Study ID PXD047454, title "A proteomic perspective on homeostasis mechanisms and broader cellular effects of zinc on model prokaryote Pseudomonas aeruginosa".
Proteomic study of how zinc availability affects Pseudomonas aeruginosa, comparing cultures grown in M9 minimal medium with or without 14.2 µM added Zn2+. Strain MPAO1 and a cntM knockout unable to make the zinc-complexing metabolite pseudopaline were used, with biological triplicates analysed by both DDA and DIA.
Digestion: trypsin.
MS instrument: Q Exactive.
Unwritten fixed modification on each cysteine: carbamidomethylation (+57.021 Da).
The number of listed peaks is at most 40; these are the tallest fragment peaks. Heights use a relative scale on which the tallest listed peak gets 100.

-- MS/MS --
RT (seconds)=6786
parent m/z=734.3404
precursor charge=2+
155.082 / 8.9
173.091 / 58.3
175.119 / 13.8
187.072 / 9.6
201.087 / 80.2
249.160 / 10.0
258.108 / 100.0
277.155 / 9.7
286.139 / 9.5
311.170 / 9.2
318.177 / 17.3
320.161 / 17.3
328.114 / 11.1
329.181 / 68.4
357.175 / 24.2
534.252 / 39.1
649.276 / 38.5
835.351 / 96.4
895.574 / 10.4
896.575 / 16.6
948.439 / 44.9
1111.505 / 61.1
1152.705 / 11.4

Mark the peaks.
y3 +GNK 318.177
y5 +SE 534.252
y6 +D 649.276
y7 +W 835.351
y8 +I 948.439
y9 +Y 1111.505
b2 +AE 201.087
b3 +G 258.108
b4 +V 357.175
a2 173.091
a4 329.181
internal EG 187.072
internal YI-CO 249.160
internal YI 277.155
internal EGV 286.139
internal GVY 320.161

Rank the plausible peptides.
AEGVYIWDSEGNK - 99%

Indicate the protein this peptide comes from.
Putrescine--pyruvate aminotransferase (spuC, Q9I6J2), residues 42 to 54.

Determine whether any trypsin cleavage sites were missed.
Missed cleavages: none.